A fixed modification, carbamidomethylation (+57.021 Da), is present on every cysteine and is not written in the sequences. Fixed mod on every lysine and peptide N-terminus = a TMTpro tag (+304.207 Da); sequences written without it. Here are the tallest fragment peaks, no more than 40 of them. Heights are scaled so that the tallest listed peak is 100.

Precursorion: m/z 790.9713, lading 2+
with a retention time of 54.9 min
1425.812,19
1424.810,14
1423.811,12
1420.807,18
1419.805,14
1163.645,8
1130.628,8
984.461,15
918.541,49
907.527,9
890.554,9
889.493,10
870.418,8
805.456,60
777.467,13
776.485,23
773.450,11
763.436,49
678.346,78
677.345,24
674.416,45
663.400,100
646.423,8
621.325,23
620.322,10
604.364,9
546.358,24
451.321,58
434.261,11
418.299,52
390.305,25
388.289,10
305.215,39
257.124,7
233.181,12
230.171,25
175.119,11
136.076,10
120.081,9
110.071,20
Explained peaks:
257.12	int QQ
305.22	cleaved tag
390.31	a1+
418.30	b1+
451.32	y1+
546.36	b2+
646.42	a3+
663.40	y3+
674.42	b3+
776.49	y4+
777.47	a4+
805.46	b4+
907.53	y5+
918.54	b5+
1130.63	b7+
1163.65	y7+
Possible sequences:
* IQQMLPDK: near certain, 99%
Explained intensity: 55% | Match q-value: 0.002 | Measured neutral mass: 1579.928 Da | Stretches of unproven order: P6-D7

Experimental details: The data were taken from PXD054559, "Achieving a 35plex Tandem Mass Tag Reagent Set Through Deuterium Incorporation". The analysed material came from Homo sapiens. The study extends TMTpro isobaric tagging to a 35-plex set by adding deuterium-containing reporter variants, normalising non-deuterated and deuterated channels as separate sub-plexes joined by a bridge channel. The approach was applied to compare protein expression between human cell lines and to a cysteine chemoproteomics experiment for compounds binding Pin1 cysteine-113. The digest was prepared with trypsin. MS2 fragmentation method: HCD.